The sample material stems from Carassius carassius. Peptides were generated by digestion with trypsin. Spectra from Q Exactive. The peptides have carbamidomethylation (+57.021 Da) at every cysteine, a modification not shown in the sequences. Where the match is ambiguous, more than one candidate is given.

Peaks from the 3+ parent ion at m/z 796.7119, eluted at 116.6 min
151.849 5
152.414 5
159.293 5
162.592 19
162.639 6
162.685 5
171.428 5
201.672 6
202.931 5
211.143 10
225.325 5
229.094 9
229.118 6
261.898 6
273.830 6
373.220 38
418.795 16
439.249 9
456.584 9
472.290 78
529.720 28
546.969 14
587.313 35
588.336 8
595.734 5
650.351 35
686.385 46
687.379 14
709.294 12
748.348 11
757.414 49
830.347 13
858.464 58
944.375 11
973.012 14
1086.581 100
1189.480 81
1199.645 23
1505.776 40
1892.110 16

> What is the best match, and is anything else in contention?
DHTNSQFNNMIDLTAVDVPTR
ID confidence: secure
Lower-ranked matches: none

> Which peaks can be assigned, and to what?
y3 at 373.220, y4 at 472.290, y5 at 587.313, y6 at 686.385, y7 at 757.414, y8 at 858.464, y10 at 1086.581, y11 at 1199.645, b7 at 830.347, b8 at 944.375, b9^2 at 529.720, b10 at 1189.480, b12^2 at 709.294, int(NN) at 229.094, int(ID) at 229.118

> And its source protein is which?
NADH dehydrogenase [ubiquinone] iron-sulfur protein 3, mitochondrial (ndufs3, A0A6P6PPC1, Carassius auratus), residues 95 to 115.

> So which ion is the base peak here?
m/z 1086.581, ion y10, the last 10 residues (DLTAVDVPTR), charge 1+.

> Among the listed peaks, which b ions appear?
b7, b8, b9, b10 and b12.

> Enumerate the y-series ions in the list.
y3, y4, y5, y6, y7, y8, y10 and y11.